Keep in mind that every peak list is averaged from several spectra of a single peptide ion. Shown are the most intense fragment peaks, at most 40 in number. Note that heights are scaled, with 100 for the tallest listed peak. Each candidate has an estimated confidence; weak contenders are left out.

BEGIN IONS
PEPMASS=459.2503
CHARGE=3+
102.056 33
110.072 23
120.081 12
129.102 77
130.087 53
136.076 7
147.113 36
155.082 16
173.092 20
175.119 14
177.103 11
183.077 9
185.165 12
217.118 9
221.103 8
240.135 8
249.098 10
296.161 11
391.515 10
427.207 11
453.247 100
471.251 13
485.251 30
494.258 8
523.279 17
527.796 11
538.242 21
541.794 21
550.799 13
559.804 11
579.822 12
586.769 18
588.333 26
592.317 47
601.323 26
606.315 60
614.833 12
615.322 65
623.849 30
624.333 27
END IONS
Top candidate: EALMRTRELEK [99%]
Formula: C57H102N18O19S
Theoretical neutral mass: 1374.7289 Da
Share of listed intensity explained: 66%
Bonds covered: 5 of 10
Species: Escherichia coli
Labelled peaks: a1 102.056, y1-H2O 129.102, y1-NH3 130.087, y1 147.113, a2 173.092, b2-H2O 183.077, b3-H2O 296.161, b4-H2O 427.207, parent-H2O+++ 453.247, b8-H2O++ 485.251, b8++ 494.258, y8-NH3++ 523.279, b9-H2O++ 541.794, b9++ 550.799, y9-NH3++ 579.822, y9++ 588.333, b10-H2O++ 606.315, b10++ 615.322, y10++ 623.849

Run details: The sample originates from Escherichia coli. The peptide ions were fragmented by HCD.